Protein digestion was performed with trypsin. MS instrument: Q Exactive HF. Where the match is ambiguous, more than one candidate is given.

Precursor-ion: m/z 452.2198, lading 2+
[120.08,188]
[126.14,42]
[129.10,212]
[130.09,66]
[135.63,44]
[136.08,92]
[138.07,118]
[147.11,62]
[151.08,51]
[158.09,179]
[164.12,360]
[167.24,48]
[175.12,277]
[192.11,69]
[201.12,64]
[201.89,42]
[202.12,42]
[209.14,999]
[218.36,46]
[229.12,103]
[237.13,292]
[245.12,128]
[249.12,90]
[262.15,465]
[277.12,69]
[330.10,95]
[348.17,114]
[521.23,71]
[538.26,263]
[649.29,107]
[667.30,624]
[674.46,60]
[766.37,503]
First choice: HVEFESR (prob. 99%)
Modifications: none | Molecular formula: C39H58N12O13 | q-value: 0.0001 | Source protein: Alkaline protease 1 (alp1, P28296) | Location: 169-175 | Precursor neutral mass: 902.425 Da | Termini: one end was not made by the enzyme
Peaks accounted for: y1 (175.12); y2 (262.15); y4 (538.26); y5 (667.30); y6 (766.37); b2 (237.13); y1-NH3 (158.09); y2-NH3 (245.12); y4-NH3 (521.23); y5-H2O (649.29); b3-H2O (348.17); a2 (209.14); internal-VE-CO (201.12); internal-VE (229.12); internal-EF-CO (249.12); internal-EF (277.12); F immonium (120.08)